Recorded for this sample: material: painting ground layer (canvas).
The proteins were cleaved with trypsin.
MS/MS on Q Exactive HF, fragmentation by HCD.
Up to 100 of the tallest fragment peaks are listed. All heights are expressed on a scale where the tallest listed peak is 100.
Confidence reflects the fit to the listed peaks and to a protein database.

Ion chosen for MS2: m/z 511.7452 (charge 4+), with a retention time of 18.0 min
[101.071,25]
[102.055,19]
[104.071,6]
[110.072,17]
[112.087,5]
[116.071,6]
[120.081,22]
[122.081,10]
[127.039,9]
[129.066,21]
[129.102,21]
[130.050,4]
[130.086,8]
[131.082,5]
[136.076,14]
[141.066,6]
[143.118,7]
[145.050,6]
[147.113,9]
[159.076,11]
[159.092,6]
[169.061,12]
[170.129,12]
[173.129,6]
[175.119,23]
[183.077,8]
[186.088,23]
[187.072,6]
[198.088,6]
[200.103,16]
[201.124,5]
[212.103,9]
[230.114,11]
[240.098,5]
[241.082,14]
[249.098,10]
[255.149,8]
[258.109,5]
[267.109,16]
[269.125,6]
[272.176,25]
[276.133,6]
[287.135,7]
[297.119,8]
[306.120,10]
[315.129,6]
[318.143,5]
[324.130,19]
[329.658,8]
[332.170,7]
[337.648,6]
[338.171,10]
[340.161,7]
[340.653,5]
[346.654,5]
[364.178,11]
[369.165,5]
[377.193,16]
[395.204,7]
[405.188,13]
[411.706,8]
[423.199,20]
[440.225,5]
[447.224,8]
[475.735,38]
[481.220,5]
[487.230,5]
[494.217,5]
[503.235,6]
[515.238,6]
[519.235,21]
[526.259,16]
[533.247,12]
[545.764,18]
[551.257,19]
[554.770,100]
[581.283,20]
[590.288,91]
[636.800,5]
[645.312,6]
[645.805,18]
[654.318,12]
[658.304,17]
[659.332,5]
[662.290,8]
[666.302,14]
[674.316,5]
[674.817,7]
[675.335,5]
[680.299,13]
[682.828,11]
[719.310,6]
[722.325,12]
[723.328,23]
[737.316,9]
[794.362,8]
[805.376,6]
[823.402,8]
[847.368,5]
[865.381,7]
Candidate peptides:
#1 EHGVQEGQAGTGAFPSC[Carbamidomethyl]RR, 99%
PTMs: carbamidomethylation on C17; Calculated monoisotopic mass: 2042.9341 Da; Mass error: +8.6 ppm; Cleavages seen: 14 of 18; Order not fixed by the main ion series: E1-H2, P15-R18
Ion assignments: Imm-Q at 101.071; a1+ at 102.055; Imm-H at 110.072; Imm-R-NH3 at 112.087; Imm-F at 120.081; internal-AG at 129.066; internal-GT-CO at 131.082; internal-GT-H2O at 141.066; internal-GT at 159.076; internal-EG-H2O at 169.061; y1+ at 175.119; internal-GQ at 186.088; internal-EG at 187.072; internal-QA at 200.103; b4++ at 212.103; internal-AGT at 230.114; internal-QE-H2O at 240.098; b2-H2O+ at 249.098; internal-QE at 258.109; b2+ at 267.109; b5++ at 276.133; internal-AGTG at 287.135; internal-QEG-H2O at 297.119; b3-H2O+ at 306.120; internal-QEG at 315.129; b3+ at 324.130; y5-NH3++ at 329.658; y5++ at 338.171; b6++ at 340.653; b7++ at 369.165; a4+ at 395.204; b4-H2O+ at 405.188; y6++ at 411.706; b4+ at 423.199; y7++ at 447.224; y8++ at 475.735; y9++ at 526.259; b5-H2O+ at 533.247; y10-H2O++ at 545.764; b5+ at 551.257; y10++ at 554.770; y11-H2O++ at 581.283; y11++ at 590.288; y12-H2O++ at 645.312; y12-NH3++ at 645.805; y12++ at 654.318; y5-NH3+ at 658.304; b6-H2O+ at 662.290; y13-NH3++ at 674.316; y13-NH3++ isotope at 674.817; y5+ at 675.335; b6+ at 680.299; y13++ at 682.828; b7-H2O+ at 719.310; b7+ at 737.316; y6-NH3+ at 805.376; b8-H2O+ at 847.368; b8+ at 865.381